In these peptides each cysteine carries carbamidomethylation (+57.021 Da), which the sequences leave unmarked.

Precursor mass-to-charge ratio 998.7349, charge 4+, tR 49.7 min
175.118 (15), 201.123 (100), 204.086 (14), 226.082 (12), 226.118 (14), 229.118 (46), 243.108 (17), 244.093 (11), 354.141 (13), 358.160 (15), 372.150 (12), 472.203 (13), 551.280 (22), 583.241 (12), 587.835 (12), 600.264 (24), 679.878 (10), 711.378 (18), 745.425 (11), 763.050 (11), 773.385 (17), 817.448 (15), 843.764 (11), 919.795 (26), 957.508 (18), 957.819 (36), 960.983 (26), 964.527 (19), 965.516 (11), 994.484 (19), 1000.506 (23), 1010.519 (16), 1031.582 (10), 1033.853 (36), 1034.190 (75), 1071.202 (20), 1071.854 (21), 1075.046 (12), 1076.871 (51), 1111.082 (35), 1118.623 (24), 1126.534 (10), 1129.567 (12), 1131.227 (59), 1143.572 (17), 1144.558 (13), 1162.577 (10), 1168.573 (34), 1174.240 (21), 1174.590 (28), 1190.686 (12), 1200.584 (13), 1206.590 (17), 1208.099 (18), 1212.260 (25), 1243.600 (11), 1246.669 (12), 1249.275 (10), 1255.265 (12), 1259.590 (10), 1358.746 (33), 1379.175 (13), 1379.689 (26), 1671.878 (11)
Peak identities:
175.118  y1
745.425  y6
1031.582  y9
1118.623  y10
1246.669  y11
960.983  y18^2
1010.519  y19^2
1075.046  y20^2
1143.572  y21^2
1208.099  y22^2
1379.175  y25^2
919.795  y25^3
1033.853  y28^3
1076.871  y29^3
1131.227  y30^3
229.118  b2
358.160  b3
472.203  b4
600.264  b5
583.241  b5-17
201.123  a2
226.082  internal-EN-18
243.108  internal-NQ
244.093  internal-EN
354.141  internal-ENQ-18
372.150  internal-ENQ
1034.190  y28^3+i
1379.689  y25^2+i
Top hit: DIENQYETQITQIEHEVSSSGQEVQSSAKEVTQLR isolated at M+1, probability 85%
PTMs: none
Formula: C166H268N48O66
Theoretical neutral mass: 3989.9090 Da
Matched intensity: 54%
Bond coverage: 17 of 34
Protein match: Keratin, type I cytoskeletal 9 (KRT9, P35527)
Protein positions: 340-374
Observed mass: 3990.910 Da (M+1 peak)

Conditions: This one is from Nicotiana benthamiana. Recorded for this sample: material: leaf; treatment: AZD-8055 (TOR inhibitor); dose: 10 µM. Protease for the digest: trypsin. These are HCD spectra acquired on Q Exactive.